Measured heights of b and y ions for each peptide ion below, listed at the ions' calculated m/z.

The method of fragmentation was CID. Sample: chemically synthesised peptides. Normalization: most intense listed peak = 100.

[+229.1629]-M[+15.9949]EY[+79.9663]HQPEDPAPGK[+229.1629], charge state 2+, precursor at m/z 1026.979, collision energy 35
{376.276, 3.00} "y1"
{433.297, 1.00} "y2"
{530.350, 34.01} "y3"
{601.387, 2.00} "y4"
{698.440, 100.00} "y5"
{749.278, 1.00} "b3"
{813.467, 6.00} "y6"
{886.337, 4.00} "b4"
{1014.395, 8.00} "b5"
{1039.562, 16.00} "y8"
{1167.621, 1.00} "y9"
{1240.491, 5.00} "b7"
{1304.680, 2.00} "y10"
{1355.518, 68.02} "b8"
{1523.608, 8.00} "b10"
{1547.709, 1.00} "y11"

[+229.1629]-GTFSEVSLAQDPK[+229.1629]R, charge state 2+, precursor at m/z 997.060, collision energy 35
{388.239, 1.00} "b2"
{535.308, 3.00} "b3"
{622.340, 3.00} "b4"
{629.430, 89.01} "y3"
{744.457, 3.00} "y4"
{751.382, 9.00} "b5"
{803.444, 1.00} "y12 2+"
{850.451, 10.00} "b6"
{853.967, 2.00} "y13 2+"
{872.515, 2.00} "y5"
{910.004, 2.00} "b13 2+"
{937.483, 7.00} "b7"
{943.552, 17.00} "y6"
{1050.567, 6.00} "b8"
{1056.636, 3.00} "y7"
{1121.604, 7.00} "b9"
{1143.668, 6.00} "y8"
{1242.737, 5.00} "y9"
{1249.663, 4.00} "b10"
{1364.690, 100.00} "b11"
{1371.779, 1.00} "y10"
{1458.811, 2.00} "y11"
{1605.880, 2.00} "y12"
{1706.927, 1.00} "y13"
{1819.000, 3.00} "b13"

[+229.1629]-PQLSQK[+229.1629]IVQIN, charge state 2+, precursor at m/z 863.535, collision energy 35
{455.282, 4.00} "b2"
{568.366, 3.00} "b3"
{570.861, 13.00} "b6 2+"
{627.403, 23.00} "b7 2+"
{655.398, 3.00} "b4"
{676.937, 36.01} "b8 2+"
{740.966, 100.00} "b9 2+"
{783.456, 13.00} "b5"
{797.508, 75.00} "b10 2+"
{943.614, 2.00} "y6"
{1071.672, 1.00} "y7"
{1140.714, 3.00} "b6"
{1158.704, 4.00} "y8"
{1253.798, 3.00} "b7"
{1271.788, 1.00} "y9"
{1352.867, 4.00} "b8"
{1480.925, 1.00} "b9"

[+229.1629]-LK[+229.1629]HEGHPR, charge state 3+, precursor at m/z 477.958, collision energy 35
{175.119, 13.00} "y1"
{272.172, 15.00} "y2"
{343.254, 11.00} "b1"
{350.760, 20.00} "b2 2+"
{366.680, 4.00} "y6 2+"
{409.231, 5.00} "y3"
{419.289, 34.01} "b3 2+"
{466.252, 60.99} "y4"
{483.810, 25.00} "b4 2+"
{512.321, 16.00} "b5 2+"
{545.309, 35.01} "y7 2+"
{580.851, 100.00} "b6 2+"
{595.295, 12.00} "y5"
{629.377, 37.01} "b7 2+"
{700.512, 3.00} "b2"
{732.354, 12.00} "y6"
{837.571, 2.00} "b3"
{966.614, 1.00} "b4"
{1023.635, 2.00} "b5"

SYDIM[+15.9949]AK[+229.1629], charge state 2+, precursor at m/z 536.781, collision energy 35
{251.103, 6.00} "b2"
{354.220, 22.00} "y4 2+"
{366.130, 39.99} "b3"
{376.276, 52.98} "y1"
{411.733, 30.00} "y5 2+"
{447.313, 71.00} "y2"
{479.214, 28.00} "b4"
{493.265, 9.00} "y6 2+"
{594.348, 100.00} "y3"
{626.249, 25.00} "b5"
{697.286, 20.00} "b6"
{707.432, 12.00} "y4"
{822.459, 15.00} "y5"

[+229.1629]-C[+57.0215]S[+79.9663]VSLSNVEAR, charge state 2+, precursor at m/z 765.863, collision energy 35
{246.156, 38.99} "y2"
{375.199, 10.00} "y3"
{390.201, 23.00} "b1"
{474.267, 12.00} "y4"
{557.199, 18.01} "b2"
{571.266, 4.00} "y10 2+"
{588.310, 18.99} "y5"
{656.268, 10.00} "b3"
{675.342, 47.00} "y6"
{743.300, 20.00} "b4"
{788.426, 32.01} "y7"
{856.384, 10.00} "b5"
{875.458, 87.01} "y8"
{943.416, 6.00} "b6"
{974.527, 100.00} "y9"
{1057.459, 8.00} "b7"
{1141.525, 7.00} "y10"
{1156.527, 18.01} "b8"
{1285.570, 37.01} "b9"
{1356.607, 10.00} "b10"

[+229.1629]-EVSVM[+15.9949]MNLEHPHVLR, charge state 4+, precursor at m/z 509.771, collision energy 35
{175.119, 8.64} "y1"
{253.486, 1.23} "y6 3+"
{288.203, 100.00} "y2"
{311.195, 3.70} "y5 2+"
{379.725, 2.47} "y6 2+"
{387.271, 11.11} "y3"
{415.889, 4.94} "y10 3+"
{444.246, 13.57} "y7 2+"
{458.281, 4.94} "b2"
{464.901, 32.10} "y11 3+"
{497.923, 12.35} "y12 3+"
{500.788, 20.98} "y8 2+"
{526.934, 11.11} "y13 3+"
{545.313, 11.11} "b3"
{550.604, 1.23} "b12 3+"
{557.809, 27.15} "y9 2+"
{559.957, 2.47} "y14 3+"
{621.383, 3.70} "y5"
{623.330, 41.97} "y10 2+"
{644.382, 17.29} "b4"
{696.847, 38.28} "y11 2+"
{708.347, 2.47} "b10 2+"
{746.382, 1.23} "y12 2+"
{789.898, 2.47} "y13 2+"
{791.417, 3.70} "b5"

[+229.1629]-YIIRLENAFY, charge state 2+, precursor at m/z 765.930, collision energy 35
{329.150, 8.00} "y2"
{393.234, 20.00} "b1"
{400.187, 1.00} "y3"
{444.797, 5.00} "b5 2+"
{456.732, 1.00} "y7 2+"
{506.318, 23.00} "b2"
{509.318, 37.99} "b6 2+"
{513.274, 1.00} "y8 2+"
{514.230, 1.00} "y4"
{566.340, 26.00} "b7 2+"
{569.816, 2.00} "y9 2+"
{601.858, 77.00} "b8 2+"
{619.402, 22.00} "b3"
{643.272, 2.00} "y5"
{675.393, 100.00} "b9 2+"
{756.356, 18.99} "y6"
{775.503, 4.00} "b4"
{888.587, 6.00} "b5"
{912.457, 10.00} "y7"
{1017.629, 8.00} "b6"
{1025.542, 18.99} "y8"
{1131.672, 7.00} "b7"
{1138.625, 27.00} "y9"
{1202.709, 17.00} "b8"
{1349.778, 4.00} "b9"